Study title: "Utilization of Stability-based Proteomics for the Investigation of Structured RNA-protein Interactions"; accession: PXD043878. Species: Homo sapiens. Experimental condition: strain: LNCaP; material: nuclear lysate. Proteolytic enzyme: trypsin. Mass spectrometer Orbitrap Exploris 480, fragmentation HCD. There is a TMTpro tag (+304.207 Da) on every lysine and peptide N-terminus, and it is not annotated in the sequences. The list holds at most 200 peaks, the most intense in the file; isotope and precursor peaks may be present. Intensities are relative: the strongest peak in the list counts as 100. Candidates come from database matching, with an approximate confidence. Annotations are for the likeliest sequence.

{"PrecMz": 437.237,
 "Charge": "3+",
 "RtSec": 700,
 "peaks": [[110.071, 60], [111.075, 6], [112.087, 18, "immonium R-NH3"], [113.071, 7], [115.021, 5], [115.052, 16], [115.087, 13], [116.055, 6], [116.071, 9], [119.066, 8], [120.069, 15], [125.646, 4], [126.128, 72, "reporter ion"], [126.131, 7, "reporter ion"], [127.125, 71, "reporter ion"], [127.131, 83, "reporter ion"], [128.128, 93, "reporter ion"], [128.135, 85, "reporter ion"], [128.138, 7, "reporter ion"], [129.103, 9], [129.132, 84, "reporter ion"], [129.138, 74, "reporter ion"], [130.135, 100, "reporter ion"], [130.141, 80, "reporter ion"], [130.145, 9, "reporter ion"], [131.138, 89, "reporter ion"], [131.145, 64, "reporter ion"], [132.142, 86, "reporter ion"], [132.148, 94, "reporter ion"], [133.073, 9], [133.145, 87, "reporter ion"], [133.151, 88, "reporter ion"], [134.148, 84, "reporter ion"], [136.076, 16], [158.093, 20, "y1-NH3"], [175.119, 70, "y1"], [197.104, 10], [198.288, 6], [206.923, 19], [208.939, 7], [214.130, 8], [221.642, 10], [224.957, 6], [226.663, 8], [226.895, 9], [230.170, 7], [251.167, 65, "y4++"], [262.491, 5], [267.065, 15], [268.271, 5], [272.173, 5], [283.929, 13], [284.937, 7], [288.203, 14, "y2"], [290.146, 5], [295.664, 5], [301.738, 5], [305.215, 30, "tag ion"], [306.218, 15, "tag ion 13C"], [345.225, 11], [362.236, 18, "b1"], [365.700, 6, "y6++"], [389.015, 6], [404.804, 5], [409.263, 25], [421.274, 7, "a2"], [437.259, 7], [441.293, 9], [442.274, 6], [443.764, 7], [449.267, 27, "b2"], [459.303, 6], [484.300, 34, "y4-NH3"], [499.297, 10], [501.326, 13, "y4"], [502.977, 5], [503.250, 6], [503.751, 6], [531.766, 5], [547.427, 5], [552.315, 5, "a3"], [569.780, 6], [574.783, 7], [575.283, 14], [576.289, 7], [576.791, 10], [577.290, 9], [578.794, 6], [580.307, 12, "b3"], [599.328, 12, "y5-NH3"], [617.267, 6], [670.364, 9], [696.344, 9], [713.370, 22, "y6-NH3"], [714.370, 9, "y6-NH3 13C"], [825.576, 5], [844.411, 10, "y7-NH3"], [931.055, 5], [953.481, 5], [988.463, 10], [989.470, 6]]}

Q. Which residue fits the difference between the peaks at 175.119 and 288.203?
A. A residue mass of 113.084, that of leucine or isoleucine (L/I), matches the observed gap of 113.084.

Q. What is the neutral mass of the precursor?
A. 1308.689 Da, where the mass equals 3 times (m/z − 1.00728).

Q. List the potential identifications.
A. GSMNDGRLR (prob. 99%)

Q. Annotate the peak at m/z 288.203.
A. The peak at m/z 288.203 comes from y2, that is, the last 2 residues (LR), charge 1+.